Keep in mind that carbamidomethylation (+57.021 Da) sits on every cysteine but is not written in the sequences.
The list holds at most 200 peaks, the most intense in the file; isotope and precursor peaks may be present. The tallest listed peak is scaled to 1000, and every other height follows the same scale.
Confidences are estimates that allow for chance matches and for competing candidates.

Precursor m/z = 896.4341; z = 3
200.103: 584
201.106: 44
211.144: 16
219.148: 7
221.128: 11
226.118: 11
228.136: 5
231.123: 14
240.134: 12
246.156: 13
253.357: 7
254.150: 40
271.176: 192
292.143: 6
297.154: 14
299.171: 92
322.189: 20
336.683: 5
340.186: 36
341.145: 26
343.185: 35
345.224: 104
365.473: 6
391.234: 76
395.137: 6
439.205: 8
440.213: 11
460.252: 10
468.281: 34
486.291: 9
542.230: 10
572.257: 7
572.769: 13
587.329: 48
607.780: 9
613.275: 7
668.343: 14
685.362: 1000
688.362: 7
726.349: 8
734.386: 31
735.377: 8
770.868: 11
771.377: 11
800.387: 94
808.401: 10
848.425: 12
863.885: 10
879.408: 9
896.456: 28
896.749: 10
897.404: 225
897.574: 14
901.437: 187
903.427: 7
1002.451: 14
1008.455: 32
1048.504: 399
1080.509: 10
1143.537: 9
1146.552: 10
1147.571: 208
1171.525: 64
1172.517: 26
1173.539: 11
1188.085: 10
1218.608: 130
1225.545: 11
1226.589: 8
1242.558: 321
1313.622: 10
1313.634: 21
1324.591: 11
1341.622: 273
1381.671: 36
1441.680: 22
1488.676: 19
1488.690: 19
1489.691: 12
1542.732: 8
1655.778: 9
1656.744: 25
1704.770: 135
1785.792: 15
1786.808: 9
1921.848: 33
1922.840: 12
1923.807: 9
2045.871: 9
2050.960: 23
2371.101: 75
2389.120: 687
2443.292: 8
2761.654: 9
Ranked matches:
1) GAAVPLEKHENCYAVFTDPQDVAR | 99%
Modifications: only the fixed ones; Formula: C117H179N33O38S; Calculated monoisotopic mass: 2686.2809 Da; Error: -0.2 ppm; Bonds covered: 13 of 23; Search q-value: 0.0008; Protein match: phosphoenolpyruvate carboxykinase (GTP) (NEMVEDRAFT_v1g166166, A7S416); Residues: 55-78; Taxon: Nematostella vectensis; Neutral mass: 2686.280 Da
What each peak is: 246.156 [y2]; 345.224 [y3]; 460.252 [y4]; 685.362 [y6]; 343.185 [y6 2+]; 800.387 [y7]; 901.437 [y8]; 1048.504 [y9]; 1147.571 [y10]; 1218.608 [y11]; 1381.671 [y12]; 1921.848 [y16]; 2389.120 [y20]; 200.103 [b3]; 299.171 [b4]; 770.868 [b14 2+]; 2371.101 [y20-H2O]; 271.176 [a4]; 211.144 [internal PL]; 226.118 [internal PQ]; 340.186 [internal PLE]; 341.145 [internal DPQ]; 395.137 [internal CYA]; 440.213 [internal PQDV]; 468.281 [internal PLEK]; 734.386 [internal PLEKHE]; 201.106 [b3 iso1]; 1922.840 [y16 iso1]

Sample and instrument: The sample analysed here came from Nematostella vectensis. The digest was prepared with trypsin. MS/MS acquired on Q Exactive. Where isotope peaks gave a fragment's charge, it was converted to its singly charged m/z.